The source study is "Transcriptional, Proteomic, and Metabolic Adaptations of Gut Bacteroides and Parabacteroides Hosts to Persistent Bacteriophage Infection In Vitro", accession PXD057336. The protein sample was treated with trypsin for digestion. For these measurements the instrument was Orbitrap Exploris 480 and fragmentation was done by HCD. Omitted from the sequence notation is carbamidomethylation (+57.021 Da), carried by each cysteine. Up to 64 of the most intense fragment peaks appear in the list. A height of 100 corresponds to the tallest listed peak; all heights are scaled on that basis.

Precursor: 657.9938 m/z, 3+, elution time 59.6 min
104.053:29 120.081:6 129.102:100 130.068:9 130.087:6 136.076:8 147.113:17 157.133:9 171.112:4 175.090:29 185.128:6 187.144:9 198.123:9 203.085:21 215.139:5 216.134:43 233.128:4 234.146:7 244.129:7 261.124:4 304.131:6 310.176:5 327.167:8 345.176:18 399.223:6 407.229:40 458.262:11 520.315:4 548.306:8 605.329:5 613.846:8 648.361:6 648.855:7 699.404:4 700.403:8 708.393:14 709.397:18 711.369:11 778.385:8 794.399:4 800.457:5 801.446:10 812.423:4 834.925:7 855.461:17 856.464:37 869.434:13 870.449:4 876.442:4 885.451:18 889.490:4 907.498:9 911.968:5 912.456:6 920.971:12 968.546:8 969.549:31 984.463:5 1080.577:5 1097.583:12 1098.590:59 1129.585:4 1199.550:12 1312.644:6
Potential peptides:
  MATIDKLTNDGTYSNLSK, very strong
PTMs: none; Calculated monoisotopic mass: 1970.9619 Da; Precursor error: -1.2 ppm; Bond coverage: 13 of 17; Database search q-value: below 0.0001; Order not shown by the fragments: D5-K6, T8-N9, S14-L16
Ions assigned:
- M immonium, 104.053
- y1-H2O, 129.102
- y1-NH3, 130.087
- Y immonium, 136.076
- y1, 147.113
- a2, 175.090
- b2, 203.085
- y2-H2O, 216.134
- y2, 234.146
- b3, 304.131
- internal TIDK, 458.262
- y5, 548.306
- y6, 711.369
- y14²⁺, 778.385
- y7-H2O, 794.399
- y7, 812.423
- y15²⁺, 834.925
- b8-H2O, 856.464
- y8, 869.434
- y16-H2O²⁺, 876.442
- y16²⁺, 885.451
- y17-H2O²⁺, 911.968
- y17-NH3²⁺, 912.456
- y17²⁺, 920.971
- y9, 984.463
- y11, 1199.550
- y12, 1312.644